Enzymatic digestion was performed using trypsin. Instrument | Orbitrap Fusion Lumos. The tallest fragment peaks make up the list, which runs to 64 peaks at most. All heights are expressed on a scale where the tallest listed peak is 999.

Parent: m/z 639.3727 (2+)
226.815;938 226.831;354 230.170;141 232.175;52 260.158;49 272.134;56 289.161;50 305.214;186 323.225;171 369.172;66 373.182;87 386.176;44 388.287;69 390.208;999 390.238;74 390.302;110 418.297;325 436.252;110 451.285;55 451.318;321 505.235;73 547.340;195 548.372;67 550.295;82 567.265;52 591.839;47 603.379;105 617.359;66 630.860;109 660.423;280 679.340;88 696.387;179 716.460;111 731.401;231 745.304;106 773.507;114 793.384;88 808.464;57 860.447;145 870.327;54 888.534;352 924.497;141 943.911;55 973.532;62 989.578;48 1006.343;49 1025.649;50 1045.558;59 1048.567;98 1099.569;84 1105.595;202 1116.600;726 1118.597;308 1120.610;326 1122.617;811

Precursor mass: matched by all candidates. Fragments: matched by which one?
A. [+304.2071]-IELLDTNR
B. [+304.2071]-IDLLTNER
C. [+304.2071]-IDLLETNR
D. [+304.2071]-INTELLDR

Final answer: A, [+304.2071]-IELLDTNR.

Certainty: 0.99
Ions assigned:
390.208	y3
888.534	b5
418.297	b1
660.423	b3
731.401	y6
547.340	b2
305.214	whole tag
860.447	y7
773.507	b4
390.302	a1
630.860	parent-NH3 2+
373.182	y3-NH3
505.235	y4
272.134	y2-NH3
289.161	y2
989.578	b6